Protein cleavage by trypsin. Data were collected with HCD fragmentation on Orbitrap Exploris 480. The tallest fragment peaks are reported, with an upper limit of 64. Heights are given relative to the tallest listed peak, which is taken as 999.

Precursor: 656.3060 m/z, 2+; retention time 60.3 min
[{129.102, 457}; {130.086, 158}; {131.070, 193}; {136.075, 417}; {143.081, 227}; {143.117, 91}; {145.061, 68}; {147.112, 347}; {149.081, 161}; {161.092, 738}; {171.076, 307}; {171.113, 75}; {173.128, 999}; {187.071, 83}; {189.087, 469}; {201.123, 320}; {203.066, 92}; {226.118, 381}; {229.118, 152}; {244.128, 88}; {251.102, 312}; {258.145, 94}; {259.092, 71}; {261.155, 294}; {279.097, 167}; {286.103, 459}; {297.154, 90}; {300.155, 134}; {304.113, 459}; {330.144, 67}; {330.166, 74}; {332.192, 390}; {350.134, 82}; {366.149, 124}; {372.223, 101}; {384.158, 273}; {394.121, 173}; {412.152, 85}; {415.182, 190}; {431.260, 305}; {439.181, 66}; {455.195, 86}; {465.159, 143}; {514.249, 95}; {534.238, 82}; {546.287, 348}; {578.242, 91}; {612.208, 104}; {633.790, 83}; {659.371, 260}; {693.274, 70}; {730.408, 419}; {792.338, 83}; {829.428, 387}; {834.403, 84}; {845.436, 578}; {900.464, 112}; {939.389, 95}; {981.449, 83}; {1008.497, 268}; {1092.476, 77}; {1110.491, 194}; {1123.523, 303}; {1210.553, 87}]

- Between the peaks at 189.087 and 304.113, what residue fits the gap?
  Spacing 115.026 -> aspartate (D), residue mass 115.027.

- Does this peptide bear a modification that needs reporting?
  No.

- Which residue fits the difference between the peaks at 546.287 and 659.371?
  With a residue mass of 113.084, leucine or isoleucine (L/I) matches the gap of 113.084.

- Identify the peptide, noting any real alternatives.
  TSDYDALDVANK - 99%

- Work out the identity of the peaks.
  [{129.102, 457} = y1-H2O; {130.086, 158} = y1-NH3; {131.070, 193} = unknown; {136.075, 417} = imm Y; {143.081, 227} = unknown; {143.117, 91} = internal VA-CO; {145.061, 68} = unknown; {147.112, 347} = y1; {149.081, 161} = unknown; {161.092, 738} = a2; {171.076, 307} = b2-H2O; {171.113, 75} = internal VA; {173.128, 999} = unknown; {187.071, 83} = internal DA; {189.087, 469} = b2; {201.123, 320} = internal LD-CO; {203.066, 92} = internal SD; {226.118, 381} = unknown; {229.118, 152} = internal LD; {244.128, 88} = y2-NH3; {251.102, 312} = internal DY-CO; {258.145, 94} = unknown; {259.092, 71} = unknown; {261.155, 294} = y2; {279.097, 167} = internal DY; {286.103, 459} = b3-H2O; {297.154, 90} = unknown; {300.155, 134} = internal DAL; {304.113, 459} = b3; {330.144, 67} = unknown; {330.166, 74} = unknown; {332.192, 390} = y3; {350.134, 82} = internal YDA; {366.149, 124} = unknown; {372.223, 101} = unknown; {384.158, 273} = unknown; {394.121, 173} = internal DYD; {412.152, 85} = unknown; {415.182, 190} = internal DALD; {431.260, 305} = y4; {439.181, 66} = unknown; {455.195, 86} = unknown; {465.159, 143} = internal DYDA; {514.249, 95} = unknown; {534.238, 82} = unknown; {546.287, 348} = y5; {578.242, 91} = unknown; {612.208, 104} = unknown; {633.790, 83} = unknown; {659.371, 260} = y6; {693.274, 70} = unknown; {730.408, 419} = y7; {792.338, 83} = unknown; {829.428, 387} = unknown; {834.403, 84} = unknown; {845.436, 578} = y8; {900.464, 112} = unknown; {939.389, 95} = unknown; {981.449, 83} = unknown; {1008.497, 268} = y9; {1092.476, 77} = unknown; {1110.491, 194} = unknown; {1123.523, 303} = y10; {1210.553, 87} = y11]